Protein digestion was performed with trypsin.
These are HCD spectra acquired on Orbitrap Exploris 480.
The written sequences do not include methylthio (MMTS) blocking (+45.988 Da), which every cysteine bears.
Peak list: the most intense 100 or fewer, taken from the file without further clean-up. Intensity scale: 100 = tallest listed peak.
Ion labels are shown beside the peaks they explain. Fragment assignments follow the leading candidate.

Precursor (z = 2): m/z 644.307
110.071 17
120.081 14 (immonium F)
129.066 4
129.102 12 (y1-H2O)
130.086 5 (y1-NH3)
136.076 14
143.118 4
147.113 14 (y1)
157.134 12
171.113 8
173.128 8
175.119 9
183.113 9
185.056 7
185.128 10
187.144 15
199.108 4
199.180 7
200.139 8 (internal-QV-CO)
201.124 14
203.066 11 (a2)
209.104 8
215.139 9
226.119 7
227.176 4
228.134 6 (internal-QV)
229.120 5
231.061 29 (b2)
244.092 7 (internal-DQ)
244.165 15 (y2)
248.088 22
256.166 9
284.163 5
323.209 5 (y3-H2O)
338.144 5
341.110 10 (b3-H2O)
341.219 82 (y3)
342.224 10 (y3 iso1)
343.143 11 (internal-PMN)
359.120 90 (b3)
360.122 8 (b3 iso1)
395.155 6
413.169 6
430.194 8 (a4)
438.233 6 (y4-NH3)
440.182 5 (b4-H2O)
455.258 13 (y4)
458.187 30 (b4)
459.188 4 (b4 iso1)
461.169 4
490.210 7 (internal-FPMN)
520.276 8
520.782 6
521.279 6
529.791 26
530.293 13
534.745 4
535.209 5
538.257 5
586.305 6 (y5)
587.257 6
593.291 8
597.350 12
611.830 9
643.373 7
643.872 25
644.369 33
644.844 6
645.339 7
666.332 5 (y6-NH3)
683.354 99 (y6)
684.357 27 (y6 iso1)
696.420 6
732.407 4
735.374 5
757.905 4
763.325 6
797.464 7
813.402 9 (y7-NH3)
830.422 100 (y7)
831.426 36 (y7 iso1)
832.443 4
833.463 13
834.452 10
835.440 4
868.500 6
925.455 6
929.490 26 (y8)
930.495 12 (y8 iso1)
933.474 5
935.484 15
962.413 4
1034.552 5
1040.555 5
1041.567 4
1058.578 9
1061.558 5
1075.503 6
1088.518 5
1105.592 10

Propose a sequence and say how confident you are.
1) DDQVFPMNPPK	0.99

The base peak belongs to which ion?
At m/z 830.422 the ion is y7, which denotes the last 7 residues (FPMNPPK), charge 1+.

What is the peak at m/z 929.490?
The peak at m/z 929.490 is assigned to y8, which represents the last 8 residues (VFPMNPPK), charge 1+.

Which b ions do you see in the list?
b2, b3 and b4.

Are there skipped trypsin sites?
No site was missed.